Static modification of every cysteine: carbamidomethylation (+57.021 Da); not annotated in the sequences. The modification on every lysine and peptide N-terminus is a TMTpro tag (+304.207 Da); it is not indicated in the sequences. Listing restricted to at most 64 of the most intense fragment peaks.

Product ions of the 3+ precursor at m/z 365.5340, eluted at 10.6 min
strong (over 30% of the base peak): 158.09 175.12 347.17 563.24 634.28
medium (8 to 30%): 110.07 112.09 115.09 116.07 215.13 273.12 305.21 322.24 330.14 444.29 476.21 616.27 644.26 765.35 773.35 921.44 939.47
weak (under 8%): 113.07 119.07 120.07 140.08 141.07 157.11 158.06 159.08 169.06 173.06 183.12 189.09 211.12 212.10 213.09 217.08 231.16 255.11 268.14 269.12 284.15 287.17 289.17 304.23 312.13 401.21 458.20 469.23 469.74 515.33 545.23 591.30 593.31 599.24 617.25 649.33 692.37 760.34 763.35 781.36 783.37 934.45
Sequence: RASEGDR (confident)
Theoretical neutral mass: 1093.5801 Da
Mass error: +0.1 ppm
Bonds covered: 5 of 6
Protein: Tensin-3 (Tns3, Q5SSZ5)
Residues: 1098-1104
Order not fixed by the main ion series: G5-D6
Fragment assignments: immonium R-NH3 112.09, int AS-H2O 141.07, y1-H2O 157.11, y1-NH3 158.09, int AS 159.08, int GD 173.06, y1 175.12, int SE-CO 189.09, int SE 217.08, b1^2 231.16, y2-NH3 273.12, intact tag 305.21, y3-NH3 330.14, y3 347.17, y4-H2O 458.20, y4 476.21, b2-NH3 515.33, y5-H2O 545.23, y5 563.24, y6-H2O 616.27, y6-NH3 617.25, y6 634.28

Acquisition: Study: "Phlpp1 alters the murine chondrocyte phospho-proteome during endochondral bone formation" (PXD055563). Sample source (organism): Mus musculus. Conditions of this sample: material: chondrocytes; extract: total protein (unenriched); fraction: 11. Protease used: trypsin. For these measurements the instrument was Orbitrap Fusion Lumos.